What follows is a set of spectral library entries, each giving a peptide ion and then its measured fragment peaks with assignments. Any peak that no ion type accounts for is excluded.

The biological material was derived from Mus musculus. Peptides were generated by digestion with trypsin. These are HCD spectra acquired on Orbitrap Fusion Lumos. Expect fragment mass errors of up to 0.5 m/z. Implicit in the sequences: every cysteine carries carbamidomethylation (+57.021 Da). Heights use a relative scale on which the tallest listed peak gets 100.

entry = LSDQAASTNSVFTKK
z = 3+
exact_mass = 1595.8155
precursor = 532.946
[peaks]
MZ = 129.2 | abundance = 45.6 | annotation = y1-H2O
MZ = 147.1 | abundance = 44.9 | annotation = y1
MZ = 173.1 | abundance = 50.0 | annotation = a2
MZ = 201.1 | abundance = 36.8 | annotation = b2
MZ = 337.2 | abundance = 29.8 | annotation = b7++
MZ = 497.3 | abundance = 19.1 | annotation = b5-H2O or y9-H2O++
MZ = 506.3 | abundance = 24.9 | annotation = y9++ or y4-NH3
MZ = 515.2 | abundance = 54.4 | annotation = b5
MZ = 523.5 | abundance = 100.0 | annotation = y4
MZ = 577.4 | abundance = 39.4 | annotation = y11++
MZ = 709.4 | abundance = 22.9 | annotation = y6
MZ = 742.4 | abundance = 98.5 | annotation = y14++
MZ = 823.4 | abundance = 24.0 | annotation = y7
MZ = 924.5 | abundance = 19.0 | annotation = y8
Estimated confidence: confident

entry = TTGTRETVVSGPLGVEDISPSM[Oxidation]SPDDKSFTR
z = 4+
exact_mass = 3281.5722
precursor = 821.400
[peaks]
MZ = 175.2 | abundance = 10.6 | annotation = y1
MZ = 545.4 | abundance = 12.0 | annotation = b11++
MZ = 593.8 | abundance = 20.3 | annotation = b12++
MZ = 638.3 | abundance = 15.6 | annotation = y5
MZ = 678.9 | abundance = 14.1 | annotation = b14++
MZ = 692.5 | abundance = 100.0 | annotation = y12++
MZ = 732.3 | abundance = 49.7 | annotation = y20+++
MZ = 736.0 | abundance = 83.4 | annotation = y13++
MZ = 747.3 | abundance = 11.8 | annotation = b7
MZ = 753.3 | abundance = 10.3 | annotation = y6
MZ = 792.6 | abundance = 31.4 | annotation = y14++ or b16++
MZ = 846.5 | abundance = 40.9 | annotation = b8
MZ = 847.4 | abundance = 19.1 | annotation = b8 M+1
MZ = 850.1 | abundance = 43.9 | annotation = y15++
MZ = 914.6 | abundance = 80.8 | annotation = y16++
MZ = 945.5 | abundance = 37.8 | annotation = b9
MZ = 946.4 | abundance = 20.4 | annotation = b9 M+1
MZ = 992.7 | abundance = 31.2 | annotation = y18++
Estimated confidence: confident